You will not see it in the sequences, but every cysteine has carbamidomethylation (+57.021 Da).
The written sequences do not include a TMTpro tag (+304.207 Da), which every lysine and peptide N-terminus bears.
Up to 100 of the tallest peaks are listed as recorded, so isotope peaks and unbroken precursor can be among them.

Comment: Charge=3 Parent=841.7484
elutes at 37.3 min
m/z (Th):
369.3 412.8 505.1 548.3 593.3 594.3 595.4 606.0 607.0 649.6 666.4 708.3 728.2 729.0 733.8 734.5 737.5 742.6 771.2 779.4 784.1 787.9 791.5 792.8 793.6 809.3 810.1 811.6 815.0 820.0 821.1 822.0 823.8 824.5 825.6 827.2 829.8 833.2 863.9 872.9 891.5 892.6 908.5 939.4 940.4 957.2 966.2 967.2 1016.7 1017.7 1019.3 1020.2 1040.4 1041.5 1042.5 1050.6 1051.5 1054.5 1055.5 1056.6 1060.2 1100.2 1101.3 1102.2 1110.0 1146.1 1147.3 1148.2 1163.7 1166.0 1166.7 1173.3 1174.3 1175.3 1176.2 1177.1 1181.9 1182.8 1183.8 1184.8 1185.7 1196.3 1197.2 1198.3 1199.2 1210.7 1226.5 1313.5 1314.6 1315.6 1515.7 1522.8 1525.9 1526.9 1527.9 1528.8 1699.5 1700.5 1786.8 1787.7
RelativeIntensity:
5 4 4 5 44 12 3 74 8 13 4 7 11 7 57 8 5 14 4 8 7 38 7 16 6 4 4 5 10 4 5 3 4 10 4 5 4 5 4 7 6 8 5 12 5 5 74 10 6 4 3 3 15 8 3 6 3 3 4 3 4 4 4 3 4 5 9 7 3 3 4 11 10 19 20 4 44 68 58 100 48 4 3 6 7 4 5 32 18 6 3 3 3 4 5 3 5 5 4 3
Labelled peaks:
mz,ion
593.3,y5
708.3,y6 +D
779.4,y7 +A
939.4,y8 +C
1040.4,y9 +T
1226.5,y10 +W
1313.5,y11 +S
1515.7,y13 +SD
1786.8,y16 +SPS
737.5,b1 +K
369.3,b1++
824.5,b2 +S
412.8,b2++
548.3,b5++ +PSS
1210.7,b6 +D
606.0,b6++
649.6,b7++ +S
742.6,b8++ +W
872.9,b10++ +TC
908.5,b11++ +A
966.2,b12++ +D
1060.2,b14++ +TS
1175.3,b16++ +TE
792.8,y14-H2O++ or b9++
594.3,y5 13C
825.6,b2 13C
940.4,y8 13C
1041.5,y9 13C
1314.6,y11 13C
1787.7,y16 13C
Likeliest peptide: KSPSSDSWTCADTSTER
How sure: 99%
Monoisotopic mass: 2522.2204 Da | Mass error: +1.2 ppm | Bonds covered: 13 of 16 | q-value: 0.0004 | Source protein: ADP-ribosylation factor GTPase-activating protein 1 (ARFGAP1, Q8N6T3) | Position in protein: 342-358 | Organism: Homo sapiens | Measured neutral mass: 2522.223 Da | Order not fixed by the main ion series: P3-S4, T13-S14, T15-E16

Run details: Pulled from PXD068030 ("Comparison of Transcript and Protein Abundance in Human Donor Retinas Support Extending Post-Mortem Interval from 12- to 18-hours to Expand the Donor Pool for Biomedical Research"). The sample was obtained from Homo sapiens. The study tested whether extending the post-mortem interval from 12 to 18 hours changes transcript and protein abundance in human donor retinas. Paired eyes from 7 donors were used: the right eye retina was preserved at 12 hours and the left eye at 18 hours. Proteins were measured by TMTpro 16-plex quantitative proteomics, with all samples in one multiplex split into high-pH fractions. The sample: material: retina (macular punch inferior to fovea); mixed in multiplex: post-mortem interval 12 h and 18 h, 7 donors; fraction: high pH fraction 26% acetonitrile. Proteins were proteolysed with trypsin. Fragment spectra were generated by CID and measured on Orbitrap Eclipse. Low-resolution MS/MS; allow 0.5 m/z on fragment masses.